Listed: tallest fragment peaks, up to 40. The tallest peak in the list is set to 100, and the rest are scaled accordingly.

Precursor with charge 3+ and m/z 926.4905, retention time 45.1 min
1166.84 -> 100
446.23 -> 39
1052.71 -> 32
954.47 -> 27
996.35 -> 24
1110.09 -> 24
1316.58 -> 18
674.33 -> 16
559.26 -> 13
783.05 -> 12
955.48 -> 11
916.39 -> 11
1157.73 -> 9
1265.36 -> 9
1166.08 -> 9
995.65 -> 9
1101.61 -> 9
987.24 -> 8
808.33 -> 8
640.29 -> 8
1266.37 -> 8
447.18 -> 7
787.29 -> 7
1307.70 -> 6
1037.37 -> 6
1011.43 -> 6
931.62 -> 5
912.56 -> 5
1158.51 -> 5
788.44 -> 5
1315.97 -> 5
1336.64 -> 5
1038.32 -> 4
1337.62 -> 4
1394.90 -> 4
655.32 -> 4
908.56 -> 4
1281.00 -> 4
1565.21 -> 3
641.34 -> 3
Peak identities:
- y4, 446.23
- y5 +L, 559.26
- y6 +D, 674.33
- y7 +I, 787.29
- y8 +E, 916.39
- y17^2, 912.56
- b6, 640.29
- b9 +NAE, 954.47
- b10 +G, 1011.43
- b13 +PDI, 1336.64
- b15^2 +DI, 783.05
- b18^2 +ILA, 931.62
- b19^2 +E, 996.35
- b20^2 +I, 1052.71
- b21^2 +D, 1110.09
- b22^2 +L, 1166.84
- b8-NH3, 808.33
- b19-H2O^2, 987.24
- b22-H2O^2, 1157.73
- y4+i, 447.18
- b6+i, 641.34
- b9+i, 955.48
- b13+i, 1337.62
Peptide call: QVIDALNAEGPDIDIILAEIDLPMAK - 0.90
Elemental formula: C123H205N29O41S; Theoretical neutral mass: 2776.4568 Da; Explained intensity: 78%; Measured neutral mass: 2776.450 Da

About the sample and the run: Material from Arabidopsis thaliana was analysed. Conditions of this sample: material: leaf; extract: anti-Myc immunoprecipitate, SDS-PAGE gel band. Proteolysis was carried out with trypsin. Instrument = LTQ Orbitrap; fragmentation = CID. Fragment m/z values are accurate only to about 0.5.